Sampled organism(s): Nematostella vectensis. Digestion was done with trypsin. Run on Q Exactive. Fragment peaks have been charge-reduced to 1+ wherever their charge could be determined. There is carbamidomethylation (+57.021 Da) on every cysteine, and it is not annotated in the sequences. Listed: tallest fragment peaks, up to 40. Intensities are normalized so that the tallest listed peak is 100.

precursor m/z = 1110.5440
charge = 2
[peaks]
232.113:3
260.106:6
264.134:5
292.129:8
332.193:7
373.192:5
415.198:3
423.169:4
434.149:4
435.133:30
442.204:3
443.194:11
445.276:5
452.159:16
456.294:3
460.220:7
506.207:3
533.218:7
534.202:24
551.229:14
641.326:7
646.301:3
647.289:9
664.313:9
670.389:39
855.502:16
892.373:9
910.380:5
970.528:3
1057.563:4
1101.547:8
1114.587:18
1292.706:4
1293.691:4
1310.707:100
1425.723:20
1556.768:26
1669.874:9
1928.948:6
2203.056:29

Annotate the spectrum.
232.113 (int(CV-CO)); 260.106 (int(CV)); 264.134 (a2); 292.129 (b2); 332.193 (y3); 373.192 (int(CVI)); 423.169 (int(YCV)); 434.149 (b3-H2O); 435.133 (b3-NH3); 443.194 (int(MDPV)); 445.276 (y4); 452.159 (b3); 533.218 (b4-H2O); 534.202 (b4-NH3); 551.229 (b4); 646.301 (b5-H2O); 647.289 (b5-NH3); 664.313 (b5); 670.389 (y6); 855.502 (y8); 892.373 (b7-H2O); 910.380 (b7); 970.528 (y9); 1057.563 (y10); 1101.547 (precursor-H2O²⁺); 1114.587 (y11); 1292.706 (y13-H2O); 1293.691 (y13-NH3); 1310.707 (y13); 1425.723 (y14); 1556.768 (y15); 1669.874 (y16); 1928.948 (y18)

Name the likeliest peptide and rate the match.
QYCVIMDPVGSDGKPQLGQK [almost certain]

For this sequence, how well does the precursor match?
The deviation from the calculated m/z of 1110.5430 is +0.9 ppm.

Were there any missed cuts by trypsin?
Zero.